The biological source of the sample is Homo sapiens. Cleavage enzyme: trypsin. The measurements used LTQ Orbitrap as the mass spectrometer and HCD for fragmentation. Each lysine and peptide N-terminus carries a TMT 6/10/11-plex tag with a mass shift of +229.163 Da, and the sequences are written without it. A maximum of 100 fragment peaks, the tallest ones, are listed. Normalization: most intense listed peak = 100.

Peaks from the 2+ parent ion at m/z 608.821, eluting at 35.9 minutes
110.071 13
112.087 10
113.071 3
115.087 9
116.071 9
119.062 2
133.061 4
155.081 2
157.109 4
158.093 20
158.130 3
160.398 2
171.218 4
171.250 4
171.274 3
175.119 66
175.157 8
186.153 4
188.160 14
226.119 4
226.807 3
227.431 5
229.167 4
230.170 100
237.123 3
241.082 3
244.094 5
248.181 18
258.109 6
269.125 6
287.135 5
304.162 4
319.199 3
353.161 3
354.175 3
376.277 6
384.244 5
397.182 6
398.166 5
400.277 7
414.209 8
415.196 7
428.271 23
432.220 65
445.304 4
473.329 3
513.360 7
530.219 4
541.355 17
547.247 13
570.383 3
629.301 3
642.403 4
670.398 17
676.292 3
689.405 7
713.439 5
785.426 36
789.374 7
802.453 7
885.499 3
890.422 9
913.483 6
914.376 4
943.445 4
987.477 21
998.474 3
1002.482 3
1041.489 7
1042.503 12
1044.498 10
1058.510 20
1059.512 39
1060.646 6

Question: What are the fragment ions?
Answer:
175.119	y1
304.162	y2
432.220	y3
547.247	y4
676.292	y5
789.374	y6
890.422	y7
428.271	b2
541.355	b3
670.398	b4
785.426	b5
913.483	b6
157.109	y1-H2O
158.093	y1-NH3
287.135	y2-NH3
414.209	y3-H2O
415.196	y3-NH3
530.219	y4-NH3
400.277	a2
513.360	a3
642.403	a4
244.094	internal DQ
258.109	internal QE
112.087	imm R-NH3
230.170	tag ion

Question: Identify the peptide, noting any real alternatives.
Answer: PTLEDQER
Match probability: 99%
Close rivals: none in contention

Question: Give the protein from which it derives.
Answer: Splicing factor 3B subunit 1 (SF3B1, O75533), residues 542 to 549.

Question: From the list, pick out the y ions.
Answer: y1, y2, y3, y4, y5, y6 and y7.

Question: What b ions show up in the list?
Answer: b2, b3, b4, b5 and b6.

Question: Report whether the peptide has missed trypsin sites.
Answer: The peptide contains none.